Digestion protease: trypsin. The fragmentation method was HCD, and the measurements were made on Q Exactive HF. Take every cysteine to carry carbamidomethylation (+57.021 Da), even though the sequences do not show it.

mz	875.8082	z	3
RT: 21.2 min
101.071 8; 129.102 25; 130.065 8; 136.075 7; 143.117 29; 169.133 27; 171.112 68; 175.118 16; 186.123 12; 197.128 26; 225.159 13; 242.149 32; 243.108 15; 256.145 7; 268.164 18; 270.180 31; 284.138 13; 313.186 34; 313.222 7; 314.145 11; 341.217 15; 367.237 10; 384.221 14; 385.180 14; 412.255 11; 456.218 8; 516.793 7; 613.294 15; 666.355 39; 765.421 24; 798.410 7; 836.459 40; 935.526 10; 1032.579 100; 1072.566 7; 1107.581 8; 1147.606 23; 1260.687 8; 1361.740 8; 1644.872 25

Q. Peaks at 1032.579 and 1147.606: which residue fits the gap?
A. The separation is 115.027, consistent with aspartate (D) at residue mass 115.027.

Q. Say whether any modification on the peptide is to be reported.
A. No reportable modification.

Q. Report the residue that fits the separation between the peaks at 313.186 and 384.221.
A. The peaks are 71.035 apart, matching alanine (A) with residue mass 71.037.

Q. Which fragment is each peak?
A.
175.118 y1
666.355 y6
765.421 y7
836.459 y8
935.526 y9
1032.579 y10
516.793 y10++
1147.606 y11
1260.687 y12
1361.740 y13
1644.872 y15
242.149 b3
313.186 b4
384.221 b5
143.117 int. AV-CO
169.133 int. PV-CO
171.112 int. AV
186.123 int. GK
197.128 int. PV
256.145 int. PW-CO
268.164 int. PVA
270.180 int. VAV
284.138 int. PW
341.217 int. VGAL
613.294 int. PWTLD
136.075 imm Y

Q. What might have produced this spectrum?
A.
1. AAVAAANRAGKPWTLDPVAVGALSYR, 0.98

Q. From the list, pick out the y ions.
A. y1, y6, y7, y8, y9, y10, y11, y12, y13 and y15.

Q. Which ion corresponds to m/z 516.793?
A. The signal at m/z 516.793 corresponds to y10++, namely the last 10 residues (PVAVGALSYR), charge 2+.